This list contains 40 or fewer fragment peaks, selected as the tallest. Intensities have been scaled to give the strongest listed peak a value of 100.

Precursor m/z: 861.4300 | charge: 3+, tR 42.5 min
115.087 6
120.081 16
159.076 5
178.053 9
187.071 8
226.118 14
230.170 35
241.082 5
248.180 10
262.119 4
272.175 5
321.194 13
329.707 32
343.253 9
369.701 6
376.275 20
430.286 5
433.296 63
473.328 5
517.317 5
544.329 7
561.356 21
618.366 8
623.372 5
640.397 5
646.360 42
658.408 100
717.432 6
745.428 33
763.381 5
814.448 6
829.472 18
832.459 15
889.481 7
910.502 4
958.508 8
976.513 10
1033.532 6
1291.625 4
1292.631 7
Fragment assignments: 658.408 [y(4)]; 433.296 [y(2)]; 646.360 [b(4)]; 230.170 [intact tag]; 745.428 [b(5)]; 329.707 [y(4)++]; 561.356 [y(3)]; 376.275 [y(1)]; 829.472 [y(6)]; 120.081 [immonium F]; 832.459 [b(6)]; 226.118 [internal PQ]; 321.194 [y(4)-NH3++]; 976.513 [b(8)]; 343.253 [b(1)]; 958.508 [y(7)]; 187.071 [internal GE]; 618.366 [a(4)]; 889.481 [b(7)]; 544.329 [y(3)-NH3]; 1033.532 [b(9)]; 717.432 [a(5)]; 814.448 [b(6)-H2O]; 517.317 [b(3)]; 159.076 [internal GE-CO]; 430.286 [b(2)]; 640.397 [y(4)-H2O]; 262.119 [internal NF]; 1291.625 [b(12)]
Leading candidate: [TMT6plex]-LSSEVSGSGSGNFGEEGNPQGK[TMT6plex] (confidence 0.99)
Calculated mass: 2581.2662 Da
Precursor error: +0.8 ppm
Explained intensity: 89%
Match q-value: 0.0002
Taxon: Homo sapiens

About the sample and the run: Cleaved with trypsin.